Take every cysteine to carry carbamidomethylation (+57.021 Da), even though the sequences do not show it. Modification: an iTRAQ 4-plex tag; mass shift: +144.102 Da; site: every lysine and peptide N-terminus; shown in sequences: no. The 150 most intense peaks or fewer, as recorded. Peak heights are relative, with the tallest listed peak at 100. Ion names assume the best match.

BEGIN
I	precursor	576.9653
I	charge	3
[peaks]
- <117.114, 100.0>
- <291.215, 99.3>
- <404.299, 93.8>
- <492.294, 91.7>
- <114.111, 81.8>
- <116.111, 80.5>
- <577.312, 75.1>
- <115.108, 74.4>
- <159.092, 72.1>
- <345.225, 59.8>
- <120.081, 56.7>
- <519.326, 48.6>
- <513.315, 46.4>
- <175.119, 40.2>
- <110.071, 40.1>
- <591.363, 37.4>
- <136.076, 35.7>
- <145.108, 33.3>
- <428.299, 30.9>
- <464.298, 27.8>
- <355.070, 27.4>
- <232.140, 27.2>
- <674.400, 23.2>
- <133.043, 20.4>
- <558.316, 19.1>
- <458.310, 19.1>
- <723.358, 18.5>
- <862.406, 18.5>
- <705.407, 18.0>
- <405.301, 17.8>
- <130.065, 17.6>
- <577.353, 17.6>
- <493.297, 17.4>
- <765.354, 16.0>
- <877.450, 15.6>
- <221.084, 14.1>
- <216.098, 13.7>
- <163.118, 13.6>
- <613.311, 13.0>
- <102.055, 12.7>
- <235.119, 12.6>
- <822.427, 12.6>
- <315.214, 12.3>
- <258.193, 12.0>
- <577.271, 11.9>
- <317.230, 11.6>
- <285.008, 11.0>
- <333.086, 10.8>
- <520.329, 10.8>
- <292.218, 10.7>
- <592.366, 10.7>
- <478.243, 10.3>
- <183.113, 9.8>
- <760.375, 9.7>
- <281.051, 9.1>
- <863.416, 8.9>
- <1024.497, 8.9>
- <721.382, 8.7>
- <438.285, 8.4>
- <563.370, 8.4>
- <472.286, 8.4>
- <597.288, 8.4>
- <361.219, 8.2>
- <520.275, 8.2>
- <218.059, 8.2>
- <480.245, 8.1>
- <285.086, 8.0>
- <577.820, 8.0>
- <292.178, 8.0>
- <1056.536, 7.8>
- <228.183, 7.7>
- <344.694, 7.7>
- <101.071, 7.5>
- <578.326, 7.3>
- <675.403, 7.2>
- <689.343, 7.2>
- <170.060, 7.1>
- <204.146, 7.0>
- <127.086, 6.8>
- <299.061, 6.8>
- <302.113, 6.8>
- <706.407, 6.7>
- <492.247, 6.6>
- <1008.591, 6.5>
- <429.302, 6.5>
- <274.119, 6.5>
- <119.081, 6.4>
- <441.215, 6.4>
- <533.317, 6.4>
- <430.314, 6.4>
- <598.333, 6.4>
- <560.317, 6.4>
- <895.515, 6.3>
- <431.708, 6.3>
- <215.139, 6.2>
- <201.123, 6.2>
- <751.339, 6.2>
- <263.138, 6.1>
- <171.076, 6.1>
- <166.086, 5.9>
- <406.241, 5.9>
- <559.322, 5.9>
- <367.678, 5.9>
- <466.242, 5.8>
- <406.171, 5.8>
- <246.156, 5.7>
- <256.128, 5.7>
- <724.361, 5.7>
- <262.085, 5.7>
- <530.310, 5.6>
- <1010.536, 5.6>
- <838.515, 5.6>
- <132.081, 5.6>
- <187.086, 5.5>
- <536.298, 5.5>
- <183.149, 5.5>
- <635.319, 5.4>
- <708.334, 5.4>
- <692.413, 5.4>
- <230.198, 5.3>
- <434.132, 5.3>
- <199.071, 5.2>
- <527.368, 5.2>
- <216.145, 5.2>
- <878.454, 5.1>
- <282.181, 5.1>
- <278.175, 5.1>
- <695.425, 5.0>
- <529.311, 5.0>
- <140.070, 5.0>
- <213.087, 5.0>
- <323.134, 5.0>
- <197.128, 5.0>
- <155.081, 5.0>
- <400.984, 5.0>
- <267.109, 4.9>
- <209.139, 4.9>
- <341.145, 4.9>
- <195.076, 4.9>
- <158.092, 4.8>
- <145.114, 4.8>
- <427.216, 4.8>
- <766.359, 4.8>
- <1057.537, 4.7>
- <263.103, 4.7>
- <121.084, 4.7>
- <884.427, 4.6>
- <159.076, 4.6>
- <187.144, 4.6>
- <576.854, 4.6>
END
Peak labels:
mz,ion
114.11,reporter
115.11,reporter
116.11,reporter
117.11,reporter
120.08,immonium F
121.08,immonium F M+1
133.04,immonium C(cam)
145.11,cleaved tag
159.09,immonium W
183.11,VT-H2O internal
201.12,VT internal
204.15,a(1)
218.06,CG internal
232.14,b(1)
262.09,TC internal
274.12,DW-CO internal
291.22,y(1)
292.22,y(1) M+1
302.11,DW internal
317.23,a(2)
333.09,CGD internal
344.69,y(4)-NH3++
345.23,b(2)
404.30,y(2)
405.30,y(2) M+1
434.13,TCGD internal
464.30,a(3)
492.29,b(3)
493.30,b(3) M+1
519.33,y(3)
520.33,y(3) M+1
563.37,a(4)
591.36,b(4)
592.37,b(4) M+1
674.40,b(5)-H2O
675.40,b(5)-H2O M+1
692.41,b(5)
705.41,y(4)
706.41,y(4) M+1
877.45,y(6)
878.45,y(6) M+1
1024.50,b(8)
Possible peptides:
* SIFVTCGDWDLK | near certain
Modified residues: only the fixed ones | Formula: C73[13C]6H121N17[15N]2O22S | Error: -3.2 ppm | Explained intensity: 54% | Backbone bonds with an ion: 10 of 11 | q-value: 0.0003 | Protein match: ERI1 exoribonuclease 3 (Eri3, Q8C460) | Organism: Mus musculus | Measured neutral mass: 1727.874 Da

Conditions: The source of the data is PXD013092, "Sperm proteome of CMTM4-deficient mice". Sample: Mus musculus. Sample conditions: material: sperm; itraq mix: Cmtm4 knockout and wild type. The digesting enzyme was trypsin. Spectrometer: Q Exactive.